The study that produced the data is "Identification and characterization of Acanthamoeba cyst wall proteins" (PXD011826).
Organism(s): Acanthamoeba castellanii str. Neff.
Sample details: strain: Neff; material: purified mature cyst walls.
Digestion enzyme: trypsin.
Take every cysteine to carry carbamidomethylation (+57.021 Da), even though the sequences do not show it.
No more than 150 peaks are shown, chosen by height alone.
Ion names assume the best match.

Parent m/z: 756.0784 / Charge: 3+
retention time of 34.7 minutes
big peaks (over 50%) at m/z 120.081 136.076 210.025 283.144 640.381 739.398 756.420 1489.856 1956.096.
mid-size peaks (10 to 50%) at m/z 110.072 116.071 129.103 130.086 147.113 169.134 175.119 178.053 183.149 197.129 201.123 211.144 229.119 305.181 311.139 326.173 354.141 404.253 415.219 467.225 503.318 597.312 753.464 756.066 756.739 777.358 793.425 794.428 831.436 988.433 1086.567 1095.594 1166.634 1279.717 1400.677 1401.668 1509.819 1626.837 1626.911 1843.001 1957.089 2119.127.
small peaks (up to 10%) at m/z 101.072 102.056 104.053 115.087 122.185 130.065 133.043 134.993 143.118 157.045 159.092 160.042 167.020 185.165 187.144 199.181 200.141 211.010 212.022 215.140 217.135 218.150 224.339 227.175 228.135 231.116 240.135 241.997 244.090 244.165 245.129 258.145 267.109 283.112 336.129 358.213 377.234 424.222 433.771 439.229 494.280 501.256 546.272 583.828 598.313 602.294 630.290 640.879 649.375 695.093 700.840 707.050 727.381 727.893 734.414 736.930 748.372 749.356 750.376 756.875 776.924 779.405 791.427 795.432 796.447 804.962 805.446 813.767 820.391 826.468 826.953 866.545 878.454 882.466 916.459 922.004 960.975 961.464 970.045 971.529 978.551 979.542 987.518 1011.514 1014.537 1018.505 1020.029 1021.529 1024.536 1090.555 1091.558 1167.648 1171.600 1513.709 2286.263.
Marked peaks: y1 +K (147.113), y2 +A (218.150), y3 +S (305.181), y4 +V (404.253), y5 +V (503.318), y6 +H (640.381), y7 +L (753.464), y7 2+ (377.234), y8 +L (866.545), y8 2+ (433.771), y10 +ND (1095.594), y11 +A (1166.634), y11 2+ (583.828), y12 +L (1279.717), y14 +PL (1489.856), y15 +H (1626.911), y17 +SE (1843.001), y17 2+ (922.004), y18 +L (1956.096), y18 2+ (978.551), y19 +Y (2119.127), y19 3+ (707.050), b2 +FY (311.139), b3 +L (424.222), b6 +SEH (777.358), b10 (1171.600), b12 +ND (1400.677), b12 2+ (700.840), b14 +LL (1626.837), b15 2+ +H (882.466), y1-H2O (129.103), y1-NH3 (130.086), y2-H2O (200.141), y2-NH3 (201.123), y14-NH3 2+ (736.930), y15-H2O 2+ (804.962), y15-NH3 2+ (805.446), y18-NH3 2+ (970.045), b13-H2O 2+ (748.372), a2 (283.144), a6 (749.356), internal-PL-CO (183.149), internal-LL-CO (199.181), internal-PL (211.144), internal-LL (227.175), internal-DL (229.119), internal-VSA-H2O (240.135), internal-VSA (258.145), internal-EH (267.109), internal-SEH-H2O (336.129), internal-SEH (354.141), internal-LSEH (467.225), immonium E (102.056), immonium H (110.072), immonium F (120.081), immonium Y (136.076), y18 M+1 (1957.089)
Potential peptides:
1. FYLSEHPLLANDLLHVVSAK 0.99
PTMs: none | Theoretical neutral mass: 2265.2158 Da | Precursor error: -1.1 ppm | Explained intensity: 59% | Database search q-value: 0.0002 | Protein match: Clathrin heavy chain (ACA1_167070, L8H0U7) | Precursor neutral mass: 2265.213 Da | Order not fixed by the main ion series: S4-E5, P7-L8, N11-D12